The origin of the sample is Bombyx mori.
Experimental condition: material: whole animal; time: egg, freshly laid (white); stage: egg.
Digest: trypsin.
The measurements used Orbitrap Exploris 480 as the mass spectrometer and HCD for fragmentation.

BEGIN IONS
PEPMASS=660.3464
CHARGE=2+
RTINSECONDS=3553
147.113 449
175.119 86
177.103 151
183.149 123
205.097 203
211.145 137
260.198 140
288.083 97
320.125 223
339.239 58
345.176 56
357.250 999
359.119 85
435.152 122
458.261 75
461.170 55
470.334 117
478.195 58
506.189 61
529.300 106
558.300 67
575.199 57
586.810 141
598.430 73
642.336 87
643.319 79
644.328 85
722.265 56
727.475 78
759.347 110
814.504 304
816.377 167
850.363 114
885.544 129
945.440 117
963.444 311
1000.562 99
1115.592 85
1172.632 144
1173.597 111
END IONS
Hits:
#1 FGDDASEKIPLK (prob. 0.99)
Mods: none; Chemical formula: C59H94N14O20; Mass error: +1.0 ppm; Intensity explained: 81%; Backbone bonds with an ion: 11 of 11
Fragment ions:
147.113,y1+
260.198,y2+
357.250,y3+
470.334,y4+
598.430,y5+
727.475,y6+
814.504,y7+
885.544,y8+
1000.562,y9+
1115.592,y10+
558.300,y10++
586.810,y11++
205.097,b2+
320.125,b3+
435.152,b4+
506.189,b5+
722.265,b7+
850.363,b8+
963.444,b9+
339.239,y3-H2O+
945.440,b9-H2O+
177.103,a2+
478.195,a5+
183.149,IP-CO internal
211.145,IP internal
288.083,GDD internal
345.176,SEK internal
359.119,GDDA internal
458.261,SEKI internal